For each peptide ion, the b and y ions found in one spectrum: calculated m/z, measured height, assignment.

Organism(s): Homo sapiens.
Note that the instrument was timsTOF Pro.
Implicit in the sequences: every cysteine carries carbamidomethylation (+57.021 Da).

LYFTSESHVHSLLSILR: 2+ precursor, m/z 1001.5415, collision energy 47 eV
488.319	999	y4
601.403	701	y5
612.303	456	b5
714.487	946	y6
938.578	526	y8
965.436	368	b8
1064.505	675	b9
1174.705	202	y10
1201.564	727	b10

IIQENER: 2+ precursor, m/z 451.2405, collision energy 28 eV
304.162	181	y2
418.204	265	y3
547.247	538	y4
675.306	999	y5
788.390	248	y6

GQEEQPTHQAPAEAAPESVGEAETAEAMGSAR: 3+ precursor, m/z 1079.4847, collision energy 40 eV
521.250	368	y5
572.231	626	b5
592.287	296	y6
689.817	209	y14++
721.330	560	y7
737.831	483	b14++
773.350	500	b15++
792.367	55	y8
821.876	472	b16++
846.381	686	y17++
881.899	214	y18++
893.415	434	y9
979.448	587	b19++
981.939	999	y20++
1007.959	445	b20++
1022.457	533	y10
1065.984	609	y22++
1093.494	274	y11
1101.503	483	y23++
1106.486	252	b10
1107.999	318	b22++
1172.520	368	b23++
1222.537	274	y12
1258.562	527	b25++
1279.558	379	y13
1403.619	121	b13
1474.656	132	b14

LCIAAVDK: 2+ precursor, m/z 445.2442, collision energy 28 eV
262.140	529	y2
274.122	517	b2
387.206	482	b3
432.245	999	y4
503.282	697	y5
776.397	837	y7

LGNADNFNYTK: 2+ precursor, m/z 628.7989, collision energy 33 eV
285.156	500	b3
411.224	999	y3
672.335	461	y5
786.378	803	y6
901.405	259	y7
972.442	550	y8
1086.485	303	y9

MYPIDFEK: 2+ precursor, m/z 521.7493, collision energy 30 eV
276.155	999	y2
423.224	772	y3
538.251	831	y4
620.275	554	b5
651.335	999	y5
748.388	638	y6
911.451	798	y7

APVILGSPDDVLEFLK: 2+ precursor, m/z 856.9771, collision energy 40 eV
268.166	929	b3
381.250	398	b4
407.265	230	y3
494.334	999	b5
536.308	259	y4
551.355	510	b6
638.387	685	b7
649.392	496	y5
748.460	657	y6
1075.567	370	y9
1162.599	328	y10
1219.620	482	y11
1332.705	370	y12
1445.789	203	y13
1544.857	133	y14

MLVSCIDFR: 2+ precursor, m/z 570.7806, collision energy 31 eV
245.132	877	b2
322.187	773	y2
710.329	782	y5
797.361	999	y6
896.429	688	y7
1009.514	773	y8